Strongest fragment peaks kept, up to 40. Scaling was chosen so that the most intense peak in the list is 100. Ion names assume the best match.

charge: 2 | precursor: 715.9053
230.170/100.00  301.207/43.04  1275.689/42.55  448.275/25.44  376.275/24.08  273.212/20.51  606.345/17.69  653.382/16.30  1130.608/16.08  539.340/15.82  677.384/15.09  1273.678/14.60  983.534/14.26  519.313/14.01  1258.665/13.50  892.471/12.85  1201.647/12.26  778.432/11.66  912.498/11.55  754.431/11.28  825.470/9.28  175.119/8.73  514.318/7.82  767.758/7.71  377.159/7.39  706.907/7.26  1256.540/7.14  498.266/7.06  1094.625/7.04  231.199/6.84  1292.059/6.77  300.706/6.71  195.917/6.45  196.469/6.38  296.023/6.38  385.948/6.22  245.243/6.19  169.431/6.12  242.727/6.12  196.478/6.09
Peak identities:
y_1	376.28
y_2	539.34
y_3	653.38
y_4	754.43
y_5	825.47
y_6	912.50
y_7	983.53
y_8	1130.61
b_1	301.21
b_2	448.28
b_3	519.31
b_4	606.35
b_5	677.38
b_6	778.43
b_7	892.47
a_1	273.21
precursor-H2O^2	706.91
cleaved tag	230.17
Leading candidate: (tmt)-AFASATNYK(tmt) [very high, 99%]
PTMs: a TMT 6/10/11-plex tag on the N-terminus and a TMT 6/10/11-plex tag on K9; Elemental formula: C60[13C]8H105N13[15N]2O18; Share of listed intensity explained: 65%; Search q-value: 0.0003; Protein match: Zinc finger protein 143 (ZNF143, A0A8C0ML58); Organism: Canis lupus; Measured neutral mass: 1429.796 Da

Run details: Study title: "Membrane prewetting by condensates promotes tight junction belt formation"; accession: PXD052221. Sample origin: Canis lupus familiaris. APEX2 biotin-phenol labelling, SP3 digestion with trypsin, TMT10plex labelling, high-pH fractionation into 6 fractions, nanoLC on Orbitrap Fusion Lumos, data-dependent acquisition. Conditions of this sample: strain: MDCK-II. Proteolysis was carried out with trypsin. Acquisition was done on Orbitrap Fusion Lumos.